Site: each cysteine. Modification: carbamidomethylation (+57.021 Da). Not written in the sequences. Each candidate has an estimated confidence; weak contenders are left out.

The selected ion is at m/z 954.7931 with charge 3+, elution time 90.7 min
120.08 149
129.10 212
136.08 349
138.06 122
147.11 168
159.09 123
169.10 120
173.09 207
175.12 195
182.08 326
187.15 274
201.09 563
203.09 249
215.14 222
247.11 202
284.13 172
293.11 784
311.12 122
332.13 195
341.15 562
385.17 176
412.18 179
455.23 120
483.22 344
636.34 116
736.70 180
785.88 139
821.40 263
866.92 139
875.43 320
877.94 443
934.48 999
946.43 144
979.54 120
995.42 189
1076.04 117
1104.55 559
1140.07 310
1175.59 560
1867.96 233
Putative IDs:
#1 TLTSQDDKPLNYGHALLPGEGAAMAEY (prob. 90%)
Modifications: none | Precursor mass error: +1.2 ppm | Bonds covered: 11 of 26 | Source protein: NF-kappa-B-activating protein (NKAP, Q8N5F7) | Protein positions: 298-324 | Termini: one end was not made by the enzyme
Peak labels:
182.08: y1+
311.12: y2+
995.42: y10+
215.14: b2+
785.88: b14++
821.40: b15++
877.94: b16++
1867.96: b17+
934.48: b17++
1076.04: b20++
1104.55: b21++
1140.07: b22++
1175.59: b23++
293.11: y2-H2O+
187.15: a2+
173.09: AE-CO internal
201.09: AE internal
203.09: AM internal
284.13: PGE internal
332.13: MAE internal
341.15: PGEG internal
412.18: PGEGA internal
483.22: PGEGAA internal
136.08: imm Y

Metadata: Sample source (organism): Homo sapiens. Conditions of this sample: strain: A375 melanoma cell line; material: cells; extract: streptavidin enrichment of biotinylated proteins. Enzyme: trypsin. Spectra were acquired by HCD fragmentation; the instrument was Q Exactive.